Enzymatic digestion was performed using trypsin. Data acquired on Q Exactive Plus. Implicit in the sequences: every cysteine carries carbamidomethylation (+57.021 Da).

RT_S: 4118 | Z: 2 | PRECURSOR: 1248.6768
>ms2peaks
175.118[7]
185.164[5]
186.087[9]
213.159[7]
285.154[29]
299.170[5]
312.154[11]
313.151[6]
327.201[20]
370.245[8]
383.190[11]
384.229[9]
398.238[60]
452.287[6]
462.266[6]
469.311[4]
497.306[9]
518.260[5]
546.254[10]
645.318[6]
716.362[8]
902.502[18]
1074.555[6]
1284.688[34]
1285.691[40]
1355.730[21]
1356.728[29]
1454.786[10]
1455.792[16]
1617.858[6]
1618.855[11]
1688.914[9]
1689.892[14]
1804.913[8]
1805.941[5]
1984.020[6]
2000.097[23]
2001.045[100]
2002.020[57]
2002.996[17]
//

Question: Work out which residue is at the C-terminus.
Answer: R, arginine.

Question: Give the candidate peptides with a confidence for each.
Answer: IVNAVPVDAYVAPLGDAQQISSLR 0.99

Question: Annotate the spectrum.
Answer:
b(4) 398.238
y(12)+i 1285.691
y(12) 1284.688
y(13)+i 1356.728
int. VNA 285.154
y(13) 1355.730
b(3) 327.201
y(8) 902.502
y(14)+i 1455.792
int. PVDA 383.190
y(15)+i 1618.855
int. PVD 312.154
y(14) 1454.786
int. PVDAY 546.254
b(5) 497.306
a(4) 370.245
b(2) 213.159
y(1) 175.118
y(10) 1074.555
int. PVDAYV 645.318
y(15) 1617.858
y(4) 462.266
a(2) 185.164
a(5) 469.311

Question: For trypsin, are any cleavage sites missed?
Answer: Zero missed sites.

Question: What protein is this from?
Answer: Alanine--tRNA ligase (PTTT1_LOCUS14719, A0A8J9T9Q1), residues 486 to 509.

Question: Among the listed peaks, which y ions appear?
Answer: y1, y4, y8, y10, y12, y13, y14 and y15.